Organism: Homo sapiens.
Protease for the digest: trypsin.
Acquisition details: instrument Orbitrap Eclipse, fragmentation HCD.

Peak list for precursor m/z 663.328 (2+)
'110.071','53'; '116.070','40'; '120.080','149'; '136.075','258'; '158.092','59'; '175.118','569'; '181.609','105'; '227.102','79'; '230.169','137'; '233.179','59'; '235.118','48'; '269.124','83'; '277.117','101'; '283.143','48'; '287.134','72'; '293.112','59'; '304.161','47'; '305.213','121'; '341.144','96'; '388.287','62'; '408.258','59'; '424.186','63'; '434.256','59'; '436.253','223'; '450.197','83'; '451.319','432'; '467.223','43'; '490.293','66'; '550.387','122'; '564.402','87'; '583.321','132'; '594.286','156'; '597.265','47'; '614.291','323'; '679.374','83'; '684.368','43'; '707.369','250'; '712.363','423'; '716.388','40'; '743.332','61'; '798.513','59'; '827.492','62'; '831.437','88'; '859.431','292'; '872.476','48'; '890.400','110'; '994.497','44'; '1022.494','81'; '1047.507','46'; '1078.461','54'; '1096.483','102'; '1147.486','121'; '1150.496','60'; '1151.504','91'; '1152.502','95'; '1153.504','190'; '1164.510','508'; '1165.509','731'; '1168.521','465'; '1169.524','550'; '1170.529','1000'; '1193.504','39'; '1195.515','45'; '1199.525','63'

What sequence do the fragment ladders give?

The 2+ precursor ion, m/z 663.328, has neutral mass 1324.641 Da.

y ladder, read from the C-terminal end, beginning with water plus a proton (19.018):
y1 175.118: +156.100 = R
y2 304.161: +129.043 = E
y3 467.223: +163.062 = Y
y4 614.291: +147.068 = F
y5 743.332: +129.041 = E
y6 890.400: +147.068 = F
From: last y ion; to: whole peptide (MH+); difference: 435.25 = M with the terminal +304.21

b series, read from the N-terminus, beginning at a proton (1.007):
b1 436.253: +435.246 = M with the terminal +304.21
b2 583.321: +147.068 = F
b3 712.363: +129.042 = E
b4 859.431: +147.068 = F
b5 1022.494: +163.063 = Y
The gap from the last b ion to the whole peptide (MH+, less water) is 285.14, which corresponds to a gap that fits E + R, or V + W (order open)

Match = [+304.2071]-MFEFYER, mass (calc.) = 1324.645 Da.

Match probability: 0.99
Fragment ions: 120.08 -> Imm-F, 136.08 -> Imm-Y, 158.09 -> y1-17, 175.12 -> y1, 287.13 -> y2-17, 304.16 -> y2, 305.21 -> cleaved tag, 408.26 -> a1, 424.19 -> internal FEF, 436.25 -> b1, 450.20 -> y3-17, 467.22 -> y3, 583.32 -> b2, 597.27 -> y4-17, 614.29 -> y4, 684.37 -> a3, 712.36 -> b3, 743.33 -> y5, 831.44 -> a4, 859.43 -> b4, 890.40 -> y6, 994.50 -> a5, 1022.49 -> b5